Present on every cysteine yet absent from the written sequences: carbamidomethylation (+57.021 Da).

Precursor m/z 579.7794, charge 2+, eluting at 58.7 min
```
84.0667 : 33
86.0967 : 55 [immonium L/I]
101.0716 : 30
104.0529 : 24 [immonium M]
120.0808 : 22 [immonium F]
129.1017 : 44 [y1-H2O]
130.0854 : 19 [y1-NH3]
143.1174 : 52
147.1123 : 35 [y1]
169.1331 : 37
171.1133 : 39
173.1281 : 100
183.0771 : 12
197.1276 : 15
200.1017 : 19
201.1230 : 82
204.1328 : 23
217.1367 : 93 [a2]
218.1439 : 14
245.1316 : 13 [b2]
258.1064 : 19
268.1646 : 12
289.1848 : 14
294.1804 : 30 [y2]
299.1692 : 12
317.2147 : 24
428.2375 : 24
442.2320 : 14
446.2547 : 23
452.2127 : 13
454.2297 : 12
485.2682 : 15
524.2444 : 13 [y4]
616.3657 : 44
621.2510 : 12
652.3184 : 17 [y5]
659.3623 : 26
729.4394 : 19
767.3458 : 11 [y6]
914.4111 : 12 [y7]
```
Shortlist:
1. MIFDKDDFK (99%)
PTMs: none
Calculated monoisotopic mass: 1157.5427 Da
Explained intensity: 34%
Cleavages seen: 6 of 8
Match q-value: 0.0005
Source protein: Serine hydroxymethyltransferase (glyA, Q04KR0)
Position in protein: 1-9
Taxon: Streptococcus pneumoniae
Order not fixed by the main ion series: M1-I2

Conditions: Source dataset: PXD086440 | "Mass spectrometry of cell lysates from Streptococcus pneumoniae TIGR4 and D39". Species in the dataset: Streptococcus pneumoniae TIGR4 and Streptococcus pneumoniae D39. Enzymatic digestion was performed using trypsin. The spectra were recorded on Q Exactive HF.